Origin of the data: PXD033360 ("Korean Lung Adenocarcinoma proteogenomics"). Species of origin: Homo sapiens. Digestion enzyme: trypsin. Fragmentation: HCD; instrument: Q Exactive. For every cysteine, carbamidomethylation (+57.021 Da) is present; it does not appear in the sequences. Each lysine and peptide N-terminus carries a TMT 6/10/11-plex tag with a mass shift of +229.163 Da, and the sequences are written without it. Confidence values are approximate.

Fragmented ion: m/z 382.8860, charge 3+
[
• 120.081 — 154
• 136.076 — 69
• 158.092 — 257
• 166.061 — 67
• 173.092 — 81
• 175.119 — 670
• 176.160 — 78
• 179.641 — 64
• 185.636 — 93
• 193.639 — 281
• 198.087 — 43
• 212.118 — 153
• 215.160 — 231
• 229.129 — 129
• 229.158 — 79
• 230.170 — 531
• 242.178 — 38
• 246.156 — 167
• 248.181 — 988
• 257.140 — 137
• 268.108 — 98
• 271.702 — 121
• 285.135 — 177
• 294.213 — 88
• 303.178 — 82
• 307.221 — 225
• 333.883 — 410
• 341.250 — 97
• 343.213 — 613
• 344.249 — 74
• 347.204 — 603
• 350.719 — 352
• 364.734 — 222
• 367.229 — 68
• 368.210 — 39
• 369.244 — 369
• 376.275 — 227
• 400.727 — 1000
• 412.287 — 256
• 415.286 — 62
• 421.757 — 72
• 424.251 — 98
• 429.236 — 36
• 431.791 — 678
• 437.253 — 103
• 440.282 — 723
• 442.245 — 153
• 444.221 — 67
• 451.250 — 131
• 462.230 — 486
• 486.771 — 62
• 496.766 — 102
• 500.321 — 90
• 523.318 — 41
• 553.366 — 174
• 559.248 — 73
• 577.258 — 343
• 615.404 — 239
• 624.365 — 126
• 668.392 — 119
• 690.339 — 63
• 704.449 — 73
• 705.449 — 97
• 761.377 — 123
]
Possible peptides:
1) RALDDTAR (confident)
Modifications: only the fixed ones
Calculated mass: 1145.6356 Da
Share of listed intensity explained: 50%
Backbone bonds with an ion: 7 of 7
From protein: Lamin-B1 (LMNB1, P20700)
Position in protein: 91-98
Organism: Homo sapiens
Residues the ladder does not order: none
Labelled peaks:
[
• 120.081 — 154 "unassigned"
• 136.076 — 69 "unassigned"
• 158.092 — 257 "y1-NH3"
• 166.061 — 67 "unassigned"
• 173.092 — 81 "int TA"
• 175.119 — 670 "y1"
• 176.160 — 78 "unassigned"
• 179.641 — 64 "unassigned"
• 185.636 — 93 "unassigned"
• 193.639 — 281 "b1++"
• 198.087 — 43 "unassigned"
• 212.118 — 153 "unassigned"
• 215.160 — 231 "unassigned"
• 229.129 — 129 "y2-NH3"
• 229.158 — 79 "b2++"
• 230.170 — 531 "intact tag"
• 242.178 — 38 "unassigned"
• 246.156 — 167 "y2"
• 248.181 — 988 "unassigned"
• 257.140 — 137 "unassigned"
• 268.108 — 98 "unassigned"
• 271.702 — 121 "unassigned"
• 285.135 — 177 "unassigned"
• 294.213 — 88 "unassigned"
• 303.178 — 82 "unassigned"
• 307.221 — 225 "unassigned"
• 333.883 — 410 "unassigned"
• 341.250 — 97 "unassigned"
• 343.213 — 613 "b4++"
• 344.249 — 74 "unassigned"
• 347.204 — 603 "y3"
• 350.719 — 352 "unassigned"
• 364.734 — 222 "unassigned"
• 367.229 — 68 "unassigned"
• 368.210 — 39 "unassigned"
• 369.244 — 369 "unassigned"
• 376.275 — 227 "unassigned"
• 400.727 — 1000 "b5++"
• 412.287 — 256 "unassigned"
• 415.286 — 62 "unassigned"
• 421.757 — 72 "unassigned"
• 424.251 — 98 "unassigned"
• 429.236 — 36 "unassigned"
• 431.791 — 678 "unassigned"
• 437.253 — 103 "unassigned"
• 440.282 — 723 "b2-NH3"
• 442.245 — 153 "b6-H2O++"
• 444.221 — 67 "y4-H2O"
• 451.250 — 131 "b6++"
• 462.230 — 486 "y4"
• 486.771 — 62 "b7++"
• 496.766 — 102 "unassigned"
• 500.321 — 90 "unassigned"
• 523.318 — 41 "unassigned"
• 553.366 — 174 "b3-NH3"
• 559.248 — 73 "y5-H2O"
• 577.258 — 343 "y5"
• 615.404 — 239 "unassigned"
• 624.365 — 126 "unassigned"
• 668.392 — 119 "b4-NH3"
• 690.339 — 63 "y6"
• 704.449 — 73 "unassigned"
• 705.449 — 97 "unassigned"
• 761.377 — 123 "y7"
]